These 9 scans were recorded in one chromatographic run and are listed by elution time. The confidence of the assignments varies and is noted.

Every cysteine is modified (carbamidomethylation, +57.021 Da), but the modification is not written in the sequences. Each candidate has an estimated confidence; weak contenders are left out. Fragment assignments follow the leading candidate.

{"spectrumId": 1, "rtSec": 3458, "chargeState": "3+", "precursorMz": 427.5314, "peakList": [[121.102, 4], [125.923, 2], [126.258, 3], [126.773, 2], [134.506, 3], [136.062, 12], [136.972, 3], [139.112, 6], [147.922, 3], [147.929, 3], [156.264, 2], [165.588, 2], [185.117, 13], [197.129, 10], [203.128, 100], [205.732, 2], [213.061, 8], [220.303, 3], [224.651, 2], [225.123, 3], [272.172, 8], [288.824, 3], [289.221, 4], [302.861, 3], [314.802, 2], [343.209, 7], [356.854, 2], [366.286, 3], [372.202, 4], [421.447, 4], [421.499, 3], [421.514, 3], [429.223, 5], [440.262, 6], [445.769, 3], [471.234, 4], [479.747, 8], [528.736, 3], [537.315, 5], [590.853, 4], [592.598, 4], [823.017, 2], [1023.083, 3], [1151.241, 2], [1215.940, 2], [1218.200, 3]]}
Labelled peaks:
197.129,a2
225.123,b2
272.172,y2
343.209,y3
372.202,y7-H3PO4 2+
429.223,y8-H3PO4 2+
440.262,y4
479.747,y9-H3PO4 2+
528.736,y9 2+
537.315,y5
Assignment: [Gln->pyro-Glu]-QLTNHS[Phospho]PPAPR
Estimated confidence: almost certain
Neutral mass: 1279.572 Da

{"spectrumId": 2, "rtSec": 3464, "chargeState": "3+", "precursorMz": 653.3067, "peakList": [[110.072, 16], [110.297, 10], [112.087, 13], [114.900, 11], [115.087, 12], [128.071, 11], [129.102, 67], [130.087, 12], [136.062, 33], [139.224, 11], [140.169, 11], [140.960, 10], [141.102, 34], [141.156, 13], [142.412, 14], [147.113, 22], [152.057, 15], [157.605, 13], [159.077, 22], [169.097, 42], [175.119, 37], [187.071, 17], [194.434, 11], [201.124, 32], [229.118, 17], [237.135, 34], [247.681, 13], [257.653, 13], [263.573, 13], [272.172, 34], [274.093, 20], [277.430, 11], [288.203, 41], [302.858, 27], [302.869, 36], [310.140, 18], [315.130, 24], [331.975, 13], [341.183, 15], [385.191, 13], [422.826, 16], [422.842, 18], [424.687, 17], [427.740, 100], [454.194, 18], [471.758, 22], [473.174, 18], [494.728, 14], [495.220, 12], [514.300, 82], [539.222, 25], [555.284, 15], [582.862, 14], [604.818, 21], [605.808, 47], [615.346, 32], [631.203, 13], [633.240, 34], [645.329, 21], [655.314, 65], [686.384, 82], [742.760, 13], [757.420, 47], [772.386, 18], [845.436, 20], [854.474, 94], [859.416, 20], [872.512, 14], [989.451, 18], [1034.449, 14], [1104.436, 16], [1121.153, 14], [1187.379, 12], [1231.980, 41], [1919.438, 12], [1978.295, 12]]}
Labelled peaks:
112.087,imm(R-NH3)
175.119,y1
257.653,y4 2+
272.172,a3
288.203,y2
310.140,int(PPD)
341.183,int(PAAT)
427.740,y8 2+
454.194,int(PPDGS)
514.300,y4
605.808,y12 2+
615.346,y5
633.240,b6-H2O
645.329,y13-H2O 2+
686.384,y6
757.420,y7
854.474,y8
1104.436,b11
Assignment: GNKS[Phospho]PSPPDGSPAATPEIR
Estimated confidence: more likely than not
Could also be: GNKSPS[Phospho]PPDGSPAATPEIR (less likely)
Neutral mass: 1956.898 Da

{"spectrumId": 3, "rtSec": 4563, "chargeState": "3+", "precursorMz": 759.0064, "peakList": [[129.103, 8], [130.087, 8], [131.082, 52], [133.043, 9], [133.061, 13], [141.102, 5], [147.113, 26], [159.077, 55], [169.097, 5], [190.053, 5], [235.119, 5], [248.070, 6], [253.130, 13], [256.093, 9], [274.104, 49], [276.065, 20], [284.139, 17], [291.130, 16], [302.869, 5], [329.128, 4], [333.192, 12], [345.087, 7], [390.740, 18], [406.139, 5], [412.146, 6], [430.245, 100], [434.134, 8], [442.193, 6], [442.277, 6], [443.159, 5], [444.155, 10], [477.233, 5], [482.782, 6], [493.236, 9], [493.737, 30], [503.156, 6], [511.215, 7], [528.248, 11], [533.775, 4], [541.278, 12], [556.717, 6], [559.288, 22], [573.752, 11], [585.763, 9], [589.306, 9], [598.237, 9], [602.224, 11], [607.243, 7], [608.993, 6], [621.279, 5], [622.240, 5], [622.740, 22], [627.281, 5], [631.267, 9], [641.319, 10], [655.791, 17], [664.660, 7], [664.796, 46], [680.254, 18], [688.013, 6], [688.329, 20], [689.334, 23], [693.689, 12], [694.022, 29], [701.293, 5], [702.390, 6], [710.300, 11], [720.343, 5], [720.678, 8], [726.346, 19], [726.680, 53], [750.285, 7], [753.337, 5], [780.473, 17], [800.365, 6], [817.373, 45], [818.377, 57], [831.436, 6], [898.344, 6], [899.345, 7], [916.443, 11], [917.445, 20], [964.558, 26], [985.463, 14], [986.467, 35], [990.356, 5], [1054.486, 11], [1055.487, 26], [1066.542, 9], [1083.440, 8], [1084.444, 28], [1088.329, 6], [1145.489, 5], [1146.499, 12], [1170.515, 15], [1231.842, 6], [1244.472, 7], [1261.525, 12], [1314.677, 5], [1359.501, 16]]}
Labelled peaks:
159.077,a2
256.093,b3-H3PO4
390.740,y8 2+
442.277,y4
482.782,y10 2+
556.717,b11-H3PO4 2+
607.243,b12-H3PO4 2+
641.319,y19 3+
726.346,prec-H3PO4 3+
753.337,prec-NH3 3+
780.473,y8
964.558,y10
Assignment: DAS[Phospho]PGRGS[Phospho]HGQTPSPGALPLGR
Estimated confidence: about even
Could also be: DASPGRGS[Phospho]HGQT[Phospho]PSPGALPLGR (less likely)
Neutral mass: 2273.997 Da

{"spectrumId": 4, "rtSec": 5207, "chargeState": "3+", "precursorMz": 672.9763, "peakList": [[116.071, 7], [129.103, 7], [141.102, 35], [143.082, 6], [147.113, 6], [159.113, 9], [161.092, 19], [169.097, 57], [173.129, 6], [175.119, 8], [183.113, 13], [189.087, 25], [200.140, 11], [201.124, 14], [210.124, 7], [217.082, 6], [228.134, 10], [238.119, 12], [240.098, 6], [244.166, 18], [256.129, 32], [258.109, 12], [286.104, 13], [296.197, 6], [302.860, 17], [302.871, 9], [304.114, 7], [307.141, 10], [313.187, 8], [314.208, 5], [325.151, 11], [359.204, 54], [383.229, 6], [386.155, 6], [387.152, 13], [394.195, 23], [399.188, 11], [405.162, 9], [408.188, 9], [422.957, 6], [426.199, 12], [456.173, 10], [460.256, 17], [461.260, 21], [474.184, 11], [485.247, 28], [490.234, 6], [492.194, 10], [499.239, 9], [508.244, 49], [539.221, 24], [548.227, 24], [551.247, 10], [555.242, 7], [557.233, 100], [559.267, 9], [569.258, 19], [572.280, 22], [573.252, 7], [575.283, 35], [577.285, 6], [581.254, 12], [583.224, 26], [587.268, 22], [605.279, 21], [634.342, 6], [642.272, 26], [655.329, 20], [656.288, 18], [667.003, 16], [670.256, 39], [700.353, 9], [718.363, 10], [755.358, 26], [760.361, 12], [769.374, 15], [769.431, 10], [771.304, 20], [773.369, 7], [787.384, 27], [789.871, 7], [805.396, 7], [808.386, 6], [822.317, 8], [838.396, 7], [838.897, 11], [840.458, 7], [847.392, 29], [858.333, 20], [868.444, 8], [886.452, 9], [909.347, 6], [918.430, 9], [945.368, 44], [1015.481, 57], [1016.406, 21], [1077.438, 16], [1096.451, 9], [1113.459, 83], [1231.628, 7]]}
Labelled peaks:
141.102,int(PA-CO)
161.092,a2
169.097,int(PA)
173.129,int(SI-CO)
175.119,y1
183.113,int(SI-H2O)
189.087,b2
201.124,int(SI)
217.082,int(SE)
238.119,int(PAS-H2O)
256.129,int(PAS)
258.109,b3-H2O
286.104,int(SSE-H2O)
296.197,int(SII-H2O)
304.114,int(SSE)
314.208,int(SII)
359.204,y3
386.155,y7 2+
387.152,b4-H2O
405.162,b4
474.184,b5-H2O
485.247,y5-H3PO4
492.194,b5
508.244,y11-H3PO4 2+
548.227,y11-H2O 2+
557.233,y11 2+
572.280,y6-H3PO4
577.285,a6
583.224,y5
587.268,b6-H2O
605.279,b6
670.256,y6
700.353,b7-H2O
718.363,b7
760.361,y8-H3PO4
771.304,y7
787.384,b8-H2O
805.396,b8
847.392,y9-H3PO4
858.333,y8
886.452,b9-H2O
918.430,y10-H3PO4
945.368,y9
1015.481,y11-H3PO4
1016.406,y10
1113.459,y11
Assignment: TSSESIISVPASSTSGS[Phospho]PSR
Estimated confidence: almost certain
Neutral mass: 2015.907 Da

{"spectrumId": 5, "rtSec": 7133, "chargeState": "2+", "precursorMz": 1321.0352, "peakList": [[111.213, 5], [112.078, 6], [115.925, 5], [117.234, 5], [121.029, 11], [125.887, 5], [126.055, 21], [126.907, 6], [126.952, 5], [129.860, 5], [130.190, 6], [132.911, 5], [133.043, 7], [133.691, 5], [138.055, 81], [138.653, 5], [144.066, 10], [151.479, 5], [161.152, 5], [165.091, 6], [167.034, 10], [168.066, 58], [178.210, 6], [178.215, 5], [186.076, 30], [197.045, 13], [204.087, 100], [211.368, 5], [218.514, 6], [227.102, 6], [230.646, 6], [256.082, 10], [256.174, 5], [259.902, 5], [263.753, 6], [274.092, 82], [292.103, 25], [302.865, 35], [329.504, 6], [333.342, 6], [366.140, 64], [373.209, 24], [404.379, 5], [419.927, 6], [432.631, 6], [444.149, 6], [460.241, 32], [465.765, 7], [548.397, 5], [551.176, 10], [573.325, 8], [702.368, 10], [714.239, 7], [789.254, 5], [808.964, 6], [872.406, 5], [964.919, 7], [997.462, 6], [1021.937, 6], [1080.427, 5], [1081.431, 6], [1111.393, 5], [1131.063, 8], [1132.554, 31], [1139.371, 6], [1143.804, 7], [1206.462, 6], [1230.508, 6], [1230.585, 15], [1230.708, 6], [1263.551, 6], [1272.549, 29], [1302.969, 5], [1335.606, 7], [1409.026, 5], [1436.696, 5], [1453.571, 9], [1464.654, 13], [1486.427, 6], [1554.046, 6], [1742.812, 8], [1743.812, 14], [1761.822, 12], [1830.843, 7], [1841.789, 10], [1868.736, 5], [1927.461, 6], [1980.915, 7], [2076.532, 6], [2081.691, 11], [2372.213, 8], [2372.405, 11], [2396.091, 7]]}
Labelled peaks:
133.043,imm(C(cam))
373.209,y3
460.241,y4
551.176,b5
573.325,y5
702.368,y6
714.239,b6
1080.427,b10-H2O
1081.431,b10-H2O M+1
1132.554,y10
1742.812,y16-H3PO4
1743.812,y16-H3PO4 M+1
Assignment: SSCSEYSPSIES[Phospho]DPEGFEISPEK
Estimated confidence: about even
Could also be: SSCSEYS[Phospho]PSIESDPEGFEISPEK (less likely); SSCSEYSPS[Phospho]IESDPEGFEISPEK (less likely)
Neutral mass: 2640.056 Da

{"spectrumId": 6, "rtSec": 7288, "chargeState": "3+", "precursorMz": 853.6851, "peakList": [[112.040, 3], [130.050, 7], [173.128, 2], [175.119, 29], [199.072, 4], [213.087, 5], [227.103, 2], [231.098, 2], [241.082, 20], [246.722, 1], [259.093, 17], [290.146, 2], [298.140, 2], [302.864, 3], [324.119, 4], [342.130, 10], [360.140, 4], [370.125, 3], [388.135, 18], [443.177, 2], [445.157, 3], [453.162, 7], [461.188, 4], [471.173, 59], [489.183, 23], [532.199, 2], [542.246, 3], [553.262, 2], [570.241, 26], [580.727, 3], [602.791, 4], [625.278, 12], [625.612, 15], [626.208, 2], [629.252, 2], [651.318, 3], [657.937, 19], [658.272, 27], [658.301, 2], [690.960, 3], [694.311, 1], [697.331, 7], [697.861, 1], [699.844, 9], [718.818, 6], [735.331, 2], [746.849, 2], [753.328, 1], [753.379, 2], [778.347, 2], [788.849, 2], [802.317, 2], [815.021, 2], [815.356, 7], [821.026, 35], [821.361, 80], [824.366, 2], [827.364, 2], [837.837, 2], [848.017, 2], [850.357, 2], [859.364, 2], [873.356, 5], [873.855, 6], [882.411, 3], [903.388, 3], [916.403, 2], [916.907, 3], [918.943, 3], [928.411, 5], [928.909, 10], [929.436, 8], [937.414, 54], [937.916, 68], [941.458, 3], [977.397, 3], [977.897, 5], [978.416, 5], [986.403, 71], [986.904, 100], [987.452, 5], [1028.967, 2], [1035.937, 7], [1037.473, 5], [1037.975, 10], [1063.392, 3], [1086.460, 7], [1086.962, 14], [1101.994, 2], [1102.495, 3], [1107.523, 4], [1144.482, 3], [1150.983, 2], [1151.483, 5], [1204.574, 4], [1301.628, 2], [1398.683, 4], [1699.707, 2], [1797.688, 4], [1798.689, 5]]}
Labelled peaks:
175.119,y1
199.072,b2-H3PO4
290.146,y2
602.791,y10 2+
625.278,b6-H3PO4
626.208,b5
651.318,y11 2+
697.331,y5
699.844,y12 2+
821.026,prec-H3PO4 3+
821.361,prec-H3PO4 3+ M+1
848.017,prec-NH3 3+
882.411,y7
1063.392,b10-H3PO4
1107.523,y9
1204.574,y10
1301.628,y11
1398.683,y12
Assignment: S[Phospho]EETVPEAAS[Phospho]PPPPQGQPYFDR
Estimated confidence: highly likely
Could also be: SEET[Phospho]VPEAAS[Phospho]PPPPQGQPYFDR (less likely)
Neutral mass: 2558.033 Da

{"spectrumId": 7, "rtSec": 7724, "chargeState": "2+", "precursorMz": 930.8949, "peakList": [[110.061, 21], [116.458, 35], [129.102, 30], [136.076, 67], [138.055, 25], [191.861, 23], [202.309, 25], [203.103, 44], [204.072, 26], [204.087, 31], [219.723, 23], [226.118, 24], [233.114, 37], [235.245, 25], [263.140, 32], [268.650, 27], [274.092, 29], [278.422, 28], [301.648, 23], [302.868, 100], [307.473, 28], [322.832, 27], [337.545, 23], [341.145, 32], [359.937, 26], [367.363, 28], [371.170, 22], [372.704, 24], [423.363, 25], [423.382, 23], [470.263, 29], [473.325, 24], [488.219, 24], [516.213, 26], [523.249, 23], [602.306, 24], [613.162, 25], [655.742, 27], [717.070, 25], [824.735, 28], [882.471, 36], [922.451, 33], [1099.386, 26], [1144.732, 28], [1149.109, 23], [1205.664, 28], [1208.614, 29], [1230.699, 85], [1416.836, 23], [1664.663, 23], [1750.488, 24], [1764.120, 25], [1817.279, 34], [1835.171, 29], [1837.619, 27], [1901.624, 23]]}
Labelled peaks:
136.076,imm(Y)
233.114,y2
470.263,b4
Assignment: ILDQMPAT[Phospho]PSSPM[Oxidation]YVD
Estimated confidence: less likely
Could also be: ILDQM[Oxidation]PAT[Phospho]PSSPMYVD (less likely); ILDQM[Oxidation]PATPSS[Phospho]PMYVD (less likely); ILDQM[Oxidation]PATPS[Phospho]SPMYVD (less likely)
Neutral mass: 1859.775 Da

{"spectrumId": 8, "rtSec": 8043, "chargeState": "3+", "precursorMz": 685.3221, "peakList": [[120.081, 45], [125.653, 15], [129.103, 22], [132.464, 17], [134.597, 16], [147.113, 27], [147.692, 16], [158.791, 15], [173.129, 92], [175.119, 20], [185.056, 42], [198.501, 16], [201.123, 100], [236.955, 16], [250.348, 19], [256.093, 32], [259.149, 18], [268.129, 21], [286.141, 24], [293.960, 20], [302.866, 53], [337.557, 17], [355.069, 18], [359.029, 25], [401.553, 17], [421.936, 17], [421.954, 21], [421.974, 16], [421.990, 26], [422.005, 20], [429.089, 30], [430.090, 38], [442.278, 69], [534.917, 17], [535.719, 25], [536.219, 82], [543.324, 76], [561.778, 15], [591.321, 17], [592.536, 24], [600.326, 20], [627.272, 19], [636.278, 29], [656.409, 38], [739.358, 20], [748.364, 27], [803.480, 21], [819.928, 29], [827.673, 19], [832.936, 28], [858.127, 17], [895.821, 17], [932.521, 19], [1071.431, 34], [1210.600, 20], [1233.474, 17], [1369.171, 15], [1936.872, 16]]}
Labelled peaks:
120.081,imm(F)
175.119,y1
185.056,b2-H2O
256.093,b3-H2O
268.129,int(PST-H2O)
286.141,int(PST)
442.278,y4
543.324,y5
600.326,y11-H3PO4 2+
656.409,y6
739.358,y13-H2O 2+
748.364,y13 2+
803.480,y7
932.521,y8
1233.474,b12-H2O
Assignment: DSAPSTPTS[Phospho]PTEFLTPGLR
Estimated confidence: more likely than not
Could also be: DSAPSTPTSPT[Phospho]EFLTPGLR (less likely)
Neutral mass: 2052.944 Da

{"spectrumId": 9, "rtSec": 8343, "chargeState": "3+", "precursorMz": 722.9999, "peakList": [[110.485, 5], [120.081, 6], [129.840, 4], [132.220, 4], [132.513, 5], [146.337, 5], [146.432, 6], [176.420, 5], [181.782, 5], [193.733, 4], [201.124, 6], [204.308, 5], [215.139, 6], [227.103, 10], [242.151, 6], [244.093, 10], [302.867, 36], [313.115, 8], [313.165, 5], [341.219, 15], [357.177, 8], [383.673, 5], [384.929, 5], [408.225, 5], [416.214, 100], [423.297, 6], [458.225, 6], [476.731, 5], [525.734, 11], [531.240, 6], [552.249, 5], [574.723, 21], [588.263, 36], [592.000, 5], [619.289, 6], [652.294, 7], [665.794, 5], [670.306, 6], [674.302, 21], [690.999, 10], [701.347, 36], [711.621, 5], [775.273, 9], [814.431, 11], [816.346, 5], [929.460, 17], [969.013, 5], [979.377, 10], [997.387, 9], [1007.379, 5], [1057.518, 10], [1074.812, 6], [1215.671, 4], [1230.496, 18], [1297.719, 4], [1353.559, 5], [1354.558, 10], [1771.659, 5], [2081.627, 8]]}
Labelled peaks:
215.139,int(TL)
227.103,int(PE)
242.151,int(LQ)
244.093,b3-H2O
357.177,int(LQD)
416.214,y4
458.225,int(TLQD)
531.240,y5
588.263,y6
670.306,b7-H3PO4
701.347,y7
814.431,y8
929.460,y9
979.377,b9-H2O
997.387,b9
1057.518,y10
1353.559,b12
Assignment: SSSS[Phospho]PELQTLQDILGDPGDK
Estimated confidence: about even
Could also be: S[Phospho]SSSPELQTLQDILGDPGDK (less likely); SSS[Phospho]SPELQTLQDILGDPGDK (less likely); SS[Phospho]SSPELQTLQDILGDPGDK (less likely)
Neutral mass: 2165.978 Da

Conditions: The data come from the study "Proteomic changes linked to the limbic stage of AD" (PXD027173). The analysed material came from Homo sapiens. Postmortem brain regions affected in the limbic stage of Alzheimer's disease (Braak III-IV) were compared with control brains by global proteomics, acetylation stoichiometry and phosphoproteomics. The regions are total hippocampus, CA1, entorhinal cortex and perirhinal cortex. Only 7 runs are deposited here, all from Alzheimer's disease tissue, mostly phosphoproteome runs. Protein cleavage by trypsin. Recorded with HCD fragmentation (instrument: Q Exactive HF).